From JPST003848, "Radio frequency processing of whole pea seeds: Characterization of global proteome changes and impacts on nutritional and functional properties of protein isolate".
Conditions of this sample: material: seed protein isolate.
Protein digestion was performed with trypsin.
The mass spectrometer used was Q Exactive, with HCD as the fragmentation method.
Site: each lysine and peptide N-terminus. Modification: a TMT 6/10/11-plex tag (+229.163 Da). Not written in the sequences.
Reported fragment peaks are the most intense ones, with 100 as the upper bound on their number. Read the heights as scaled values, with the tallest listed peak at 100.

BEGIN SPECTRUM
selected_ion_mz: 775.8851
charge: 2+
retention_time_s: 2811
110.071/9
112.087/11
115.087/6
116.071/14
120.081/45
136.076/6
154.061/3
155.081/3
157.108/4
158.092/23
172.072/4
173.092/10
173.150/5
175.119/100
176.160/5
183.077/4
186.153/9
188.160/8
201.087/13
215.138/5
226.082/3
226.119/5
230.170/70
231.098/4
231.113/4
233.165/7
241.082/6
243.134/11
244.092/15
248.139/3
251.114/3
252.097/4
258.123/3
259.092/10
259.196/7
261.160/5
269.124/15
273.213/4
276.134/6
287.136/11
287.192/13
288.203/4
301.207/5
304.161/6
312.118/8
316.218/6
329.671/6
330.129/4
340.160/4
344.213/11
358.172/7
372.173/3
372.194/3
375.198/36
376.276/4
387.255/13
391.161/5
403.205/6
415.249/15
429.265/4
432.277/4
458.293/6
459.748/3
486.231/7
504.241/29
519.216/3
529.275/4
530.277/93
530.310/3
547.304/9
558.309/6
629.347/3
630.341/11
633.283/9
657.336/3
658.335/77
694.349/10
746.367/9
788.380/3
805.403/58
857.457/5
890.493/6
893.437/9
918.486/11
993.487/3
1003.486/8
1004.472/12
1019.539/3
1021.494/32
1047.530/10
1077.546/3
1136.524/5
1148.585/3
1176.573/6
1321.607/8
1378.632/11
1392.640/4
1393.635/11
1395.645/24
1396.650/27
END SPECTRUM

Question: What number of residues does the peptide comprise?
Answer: A total of 12 residues.

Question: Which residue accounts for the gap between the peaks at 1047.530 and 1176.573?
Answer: Measured gap 129.043 versus residue mass 129.043: a match to glutamate (E).

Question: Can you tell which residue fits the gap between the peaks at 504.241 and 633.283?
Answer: The observed gap, 129.042, agrees with the residue mass of glutamate (E), 129.043.

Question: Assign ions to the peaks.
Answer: 112.087 (immonium R-17), 120.081 (immonium F), 157.108 (y1-18), 158.092 (y1-17), 173.092 (internal-EA-28), 175.119 (y1), 183.077 (internal-EA-18), 201.087 (internal-EA), 215.138 (internal-IE-28), 230.170 (whole tag), 231.098 (internal-EE-28), 233.165 (internal-FI-28), 241.082 (internal-EE-18), 243.134 (internal-IE), 244.092 (internal-DQ), 248.139 (internal-QF-28), 259.092 (internal-EE), 259.196 (a1), 261.160 (internal-FI), 276.134 (internal-QF), 287.136 (y2-17), 287.192 (b1), 304.161 (y2), 312.118 (internal-EEA-18), 316.218 (a2), 330.129 (internal-EEA), 344.213 (b2), 358.172 (y3-17), 372.173 (internal-IEE), 375.198 (y3), 387.255 (a3), 391.161 (internal-DQF), 415.249 (b3), 486.231 (y4-18), 504.241 (y4), 530.277 (b4), 630.341 (a5), 633.283 (y5), 658.335 (b5), 746.367 (y6), 788.380 (b6-17), 805.403 (b6), 890.493 (a7), 893.437 (y7), 918.486 (b7), 1003.486 (y8-18), 1004.472 (y8-17), 1019.539 (a8), 1021.494 (y8), 1047.530 (b8), 1136.524 (y9), 1148.585 (a9), 1176.573 (b9)

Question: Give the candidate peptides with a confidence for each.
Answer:
1. GGADQFIEEAER 0.99

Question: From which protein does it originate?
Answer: T-complex protein 1 subunit eta (KIW84_020727, A0A9D4YAC2, Pisum sativum), residues 379 to 390.

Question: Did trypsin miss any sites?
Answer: No, none.

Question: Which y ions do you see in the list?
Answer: y1, y2, y3, y4, y5, y6, y7, y8 and y9.